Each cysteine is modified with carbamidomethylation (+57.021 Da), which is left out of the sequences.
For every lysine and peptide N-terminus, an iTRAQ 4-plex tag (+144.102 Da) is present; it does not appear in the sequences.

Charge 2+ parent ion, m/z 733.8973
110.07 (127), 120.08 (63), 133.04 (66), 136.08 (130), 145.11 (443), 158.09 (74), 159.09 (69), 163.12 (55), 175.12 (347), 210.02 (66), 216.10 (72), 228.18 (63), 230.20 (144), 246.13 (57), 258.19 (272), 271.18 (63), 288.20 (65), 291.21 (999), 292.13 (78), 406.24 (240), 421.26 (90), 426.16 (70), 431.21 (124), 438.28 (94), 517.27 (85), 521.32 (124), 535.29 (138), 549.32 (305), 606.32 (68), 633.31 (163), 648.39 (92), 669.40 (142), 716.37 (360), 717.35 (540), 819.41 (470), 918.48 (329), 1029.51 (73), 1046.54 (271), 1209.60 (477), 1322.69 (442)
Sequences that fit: {"LYQVSVGQCLR": "99%"}
Modifications: only the fixed ones | Mass error: -2.2 ppm | Matched intensity: 53% | Source protein: Polypeptide N-acetylgalactosaminyltransferase 11 (Galnt11, Q921L8) | Neutral mass: 1465.780 Da
Marked peaks:
133.04  imm. C(cam)
136.08  imm. Y
145.11  tag ion
158.09  y1-NH3
175.12  y1
230.20  a1
258.19  b1
271.18  y2-NH3
288.20  y2
292.13  int(YQ)
421.26  b2
431.21  y3-NH3
521.32  a3
549.32  b3
633.31  y5
648.39  b4
819.41  y7
918.48  y8
1029.51  y9-NH3
1046.54  y9
1209.60  y10

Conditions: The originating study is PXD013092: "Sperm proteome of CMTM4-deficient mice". The sample comes from Mus musculus. Conditions of this sample: material: sperm; itraq mix: Cmtm4 knockout and wild type. Digestion protease: trypsin. Which instrument? Q Exactive.